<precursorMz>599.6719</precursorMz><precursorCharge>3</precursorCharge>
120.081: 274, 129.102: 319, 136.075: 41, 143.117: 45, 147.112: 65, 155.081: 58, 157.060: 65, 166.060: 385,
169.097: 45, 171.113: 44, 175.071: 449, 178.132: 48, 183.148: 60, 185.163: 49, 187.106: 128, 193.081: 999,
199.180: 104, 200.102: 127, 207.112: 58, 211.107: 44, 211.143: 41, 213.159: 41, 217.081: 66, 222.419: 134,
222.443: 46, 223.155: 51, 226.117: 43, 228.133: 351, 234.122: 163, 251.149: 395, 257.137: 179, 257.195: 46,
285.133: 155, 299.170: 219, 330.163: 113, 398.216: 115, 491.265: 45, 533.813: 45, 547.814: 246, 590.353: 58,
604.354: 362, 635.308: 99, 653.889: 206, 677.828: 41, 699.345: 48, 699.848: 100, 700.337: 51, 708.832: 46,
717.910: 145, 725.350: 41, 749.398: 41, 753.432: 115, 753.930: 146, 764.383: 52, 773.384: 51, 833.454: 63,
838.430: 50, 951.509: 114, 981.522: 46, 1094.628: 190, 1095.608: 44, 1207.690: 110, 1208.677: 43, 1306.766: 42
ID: KKPAGPSVSELIVQAVSS, probability 0.90
Modified residues: none; Elemental formula: C79H137N21O26; Share of listed intensity explained: 58%; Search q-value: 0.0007; Organism: Mus musculus; Precursor neutral mass: 1795.994 Da; Peptide ends: one end was not made by the enzyme; Residues whose order the peaks leave open: P3-E10
Assignments: y2 = 193.081, y2-H2O = 175.071, b12 2+ = 604.354, int. VQ = 228.133, b2 2+ = 129.102, b11 2+ = 547.814, int. VQA = 299.170, b13 2+ = 653.889, b11 = 1094.628, b15 2+ M+1 = 753.930, b14 2+ = 717.910, int. SV = 187.106, int. QA = 200.102, b15 2+ = 753.432, int. SEL = 330.163, b12 = 1207.690, int. SE = 217.081, int. GP = 155.081, int. IV-CO = 185.163, b10 = 981.522, b2 = 257.195, int. PA = 169.097, b10 2+ = 491.265, int. AV-CO = 143.117, int. AV = 171.113, int. PAG = 226.117, b13 = 1306.766, int. IV = 213.159

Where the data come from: Source organism: Mus musculus. Sample conditions: material: male germ cells; fraction: fraction 5. Digestion protease: trypsin. Which instrument and fragmentation? Q Exactive HF and HCD.